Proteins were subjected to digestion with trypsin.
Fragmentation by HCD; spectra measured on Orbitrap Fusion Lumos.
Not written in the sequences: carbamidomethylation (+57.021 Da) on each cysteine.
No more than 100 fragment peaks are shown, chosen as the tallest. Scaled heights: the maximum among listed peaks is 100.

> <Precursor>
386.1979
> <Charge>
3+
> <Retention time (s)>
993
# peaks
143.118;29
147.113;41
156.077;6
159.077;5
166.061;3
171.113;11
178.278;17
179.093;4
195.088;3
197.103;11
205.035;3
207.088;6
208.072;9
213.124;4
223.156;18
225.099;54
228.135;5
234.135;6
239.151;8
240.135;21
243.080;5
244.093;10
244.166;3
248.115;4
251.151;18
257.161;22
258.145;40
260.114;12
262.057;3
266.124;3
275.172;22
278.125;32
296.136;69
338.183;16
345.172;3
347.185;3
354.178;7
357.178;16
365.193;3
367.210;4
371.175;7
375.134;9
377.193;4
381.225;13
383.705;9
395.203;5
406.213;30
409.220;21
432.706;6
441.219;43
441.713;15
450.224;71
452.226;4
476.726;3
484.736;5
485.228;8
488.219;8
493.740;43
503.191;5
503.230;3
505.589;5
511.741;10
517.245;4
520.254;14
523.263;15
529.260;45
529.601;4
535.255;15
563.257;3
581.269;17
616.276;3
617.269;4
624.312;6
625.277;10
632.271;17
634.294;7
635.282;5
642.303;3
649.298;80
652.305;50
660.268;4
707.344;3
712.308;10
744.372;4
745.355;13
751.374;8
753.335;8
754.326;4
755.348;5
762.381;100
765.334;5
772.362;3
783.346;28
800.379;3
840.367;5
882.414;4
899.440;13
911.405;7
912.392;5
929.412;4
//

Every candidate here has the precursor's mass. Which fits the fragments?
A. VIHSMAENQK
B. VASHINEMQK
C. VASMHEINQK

B (VASHINEMQK). Totals of matched b and y ions: 5 for A, 16 for B and 10 for C.

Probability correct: 0.99
Fragment matches:
143.118 a2
147.113 y1
159.077 AS internal
171.113 b2
197.103 SH-CO internal
207.088 SH-H2O internal
223.156 HI-CO internal
225.099 SH internal
228.135 IN internal
240.135 b3-H2O
244.093 NE internal
251.151 HI internal
257.161 y2-H2O
258.145 b3
275.172 y2
278.125 ASH-H2O internal
296.136 ASH internal
338.183 SHI internal
357.178 INE internal
365.193 HIN internal
367.210 a4
375.134 NEM internal
377.193 b4-H2O
395.203 b4
406.213 y3
409.220 ASHI internal
432.706 b8-H2O²⁺
441.219 y7-H2O²⁺
441.713 b8²⁺
450.224 y7²⁺
452.226 SHIN internal
484.736 y8-H2O²⁺
485.228 y8-NH3²⁺
488.219 INEM internal
493.740 y8²⁺
503.191 NEMQ internal
517.245 y4-H2O
520.254 y9-H2O²⁺
529.260 y9²⁺
535.255 y4
632.271 y5-NH3
649.298 y5
744.372 y6-H2O
745.355 y6-NH3
751.374 b7
762.381 y6
882.414 b8
899.440 y7